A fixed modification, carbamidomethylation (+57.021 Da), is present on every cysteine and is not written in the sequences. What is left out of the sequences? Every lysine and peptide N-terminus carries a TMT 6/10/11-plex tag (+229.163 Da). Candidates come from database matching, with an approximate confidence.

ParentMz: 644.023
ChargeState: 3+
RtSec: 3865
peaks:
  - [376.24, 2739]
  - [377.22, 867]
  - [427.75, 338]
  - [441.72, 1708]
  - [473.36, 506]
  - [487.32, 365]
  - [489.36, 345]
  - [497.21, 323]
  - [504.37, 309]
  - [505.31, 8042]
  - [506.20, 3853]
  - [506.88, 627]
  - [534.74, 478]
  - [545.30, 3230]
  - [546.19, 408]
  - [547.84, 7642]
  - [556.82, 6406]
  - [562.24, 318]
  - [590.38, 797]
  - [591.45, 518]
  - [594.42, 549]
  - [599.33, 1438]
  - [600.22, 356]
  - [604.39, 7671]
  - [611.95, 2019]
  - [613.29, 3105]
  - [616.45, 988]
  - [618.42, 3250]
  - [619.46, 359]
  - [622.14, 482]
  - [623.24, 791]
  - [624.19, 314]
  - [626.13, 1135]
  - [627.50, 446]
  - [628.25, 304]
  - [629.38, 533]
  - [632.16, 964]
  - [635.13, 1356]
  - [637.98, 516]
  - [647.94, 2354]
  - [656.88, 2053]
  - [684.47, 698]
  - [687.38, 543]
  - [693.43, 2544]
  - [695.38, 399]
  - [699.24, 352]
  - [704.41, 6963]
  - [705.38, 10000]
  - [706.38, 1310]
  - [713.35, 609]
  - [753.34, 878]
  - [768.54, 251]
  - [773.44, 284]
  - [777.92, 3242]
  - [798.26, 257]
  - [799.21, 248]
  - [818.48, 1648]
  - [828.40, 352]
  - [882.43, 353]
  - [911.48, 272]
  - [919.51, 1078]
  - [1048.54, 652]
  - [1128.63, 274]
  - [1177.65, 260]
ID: SLDAHEETISIEK
Reliability: high, 99%
Modified residues: only the fixed ones
Molecular formula: C78[13C]8H142N18[15N]2O29
Calculated mass: 1929.0461 Da
Share of listed intensity explained: 79%
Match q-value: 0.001
Source protein: Serine/threonine-protein phosphatase 4 regulatory subunit 1 (PPP4R1, Q8TF05)
Position in protein: 538-550
Organism: Homo sapiens
Measured neutral mass: 1929.047 Da
Peptide ends: one end was not made by the enzyme
Explained peaks: {"376.24": "y1", "441.72": "b6(2+)", "487.32": "y2-H2O", "505.31": "y2", "545.30": "b3", "546.19": "b3 isotope", "547.84": "b8-H2O(2+)", "556.82": "b8(2+)", "599.33": "b4-NH3", "600.22": "b4-NH3 isotope", "604.39": "b9-H2O(2+)", "613.29": "b9(2+)", "616.45": "b4", "618.42": "y3", "619.46": "y3 isotope", "647.94": "b10-H2O(2+)", "656.88": "b10(2+)", "687.38": "y4-H2O", "693.43": "y10(2+)", "704.41": "b11-H2O(2+)", "705.38": "y4", "706.38": "y4 isotope", "713.35": "b11(2+)", "753.34": "b5", "777.92": "b12(2+)", "818.48": "y5", "882.43": "b6", "919.51": "y6", "1048.54": "y7", "1177.65": "y8"}

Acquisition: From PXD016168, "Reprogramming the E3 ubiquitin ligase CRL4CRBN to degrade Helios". The sample derives from Homo sapiens. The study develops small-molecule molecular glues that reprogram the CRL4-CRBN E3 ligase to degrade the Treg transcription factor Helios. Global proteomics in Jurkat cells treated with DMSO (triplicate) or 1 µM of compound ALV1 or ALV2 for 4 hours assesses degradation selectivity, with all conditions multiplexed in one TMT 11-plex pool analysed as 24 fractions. The peptides come from proteins digested with trypsin. How were the spectra acquired? On Orbitrap Fusion Lumos, using CID. Fragments were measured at unit resolution, so match them within 0.5 m/z.